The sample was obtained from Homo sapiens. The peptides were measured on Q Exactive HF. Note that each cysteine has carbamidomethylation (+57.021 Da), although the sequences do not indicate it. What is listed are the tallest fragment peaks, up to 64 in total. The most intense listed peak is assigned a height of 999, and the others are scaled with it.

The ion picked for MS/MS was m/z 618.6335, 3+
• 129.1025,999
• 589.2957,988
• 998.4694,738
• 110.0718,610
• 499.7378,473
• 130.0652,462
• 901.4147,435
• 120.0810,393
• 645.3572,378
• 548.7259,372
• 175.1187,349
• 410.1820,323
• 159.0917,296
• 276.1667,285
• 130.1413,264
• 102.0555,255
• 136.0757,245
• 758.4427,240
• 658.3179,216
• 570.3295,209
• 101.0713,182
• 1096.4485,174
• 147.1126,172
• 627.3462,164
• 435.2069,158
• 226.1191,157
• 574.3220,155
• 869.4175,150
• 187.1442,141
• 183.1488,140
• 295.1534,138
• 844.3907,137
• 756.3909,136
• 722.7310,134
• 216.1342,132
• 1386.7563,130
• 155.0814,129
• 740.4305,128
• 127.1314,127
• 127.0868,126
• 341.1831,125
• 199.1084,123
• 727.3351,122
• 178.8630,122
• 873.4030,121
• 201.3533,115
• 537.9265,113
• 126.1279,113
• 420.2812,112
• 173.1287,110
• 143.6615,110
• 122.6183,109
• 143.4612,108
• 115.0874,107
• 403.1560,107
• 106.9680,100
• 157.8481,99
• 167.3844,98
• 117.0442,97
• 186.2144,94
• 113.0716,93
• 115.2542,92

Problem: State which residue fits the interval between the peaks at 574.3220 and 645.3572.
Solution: Between the peaks lies a gap of 71.0352, matching alanine (A), for which the residue mass is 71.0371.

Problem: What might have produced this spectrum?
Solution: SKATSVALPGWS[Phospho]PSETR (99%)

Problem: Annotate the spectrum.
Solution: 589.30: y5, 998.47: y9-H3PO4, 499.74: y9-H3PO4²⁺, 901.41: y8-H3PO4, 645.36: b7, 548.73: y9²⁺, 175.12: y1, 159.09: immonium W, 276.17: y2, 102.06: immonium E, 758.44: b8, 658.32: y6-H3PO4, 1096.45: y9, 627.35: b7-H2O, 574.32: b6, 295.15: y5²⁺, 844.39: y7-H3PO4, 216.13: b2, 155.08: internal PG, 740.43: b8-H2O, 127.09: internal PG-CO, 199.11: b2-NH3

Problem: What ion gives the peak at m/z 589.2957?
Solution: Peak m/z 589.2957 -> y5: the last 5 residues (PSETR), charge 1+.

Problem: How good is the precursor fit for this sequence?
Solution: theoretical_mz=618.6313; error=+3.6 ppm.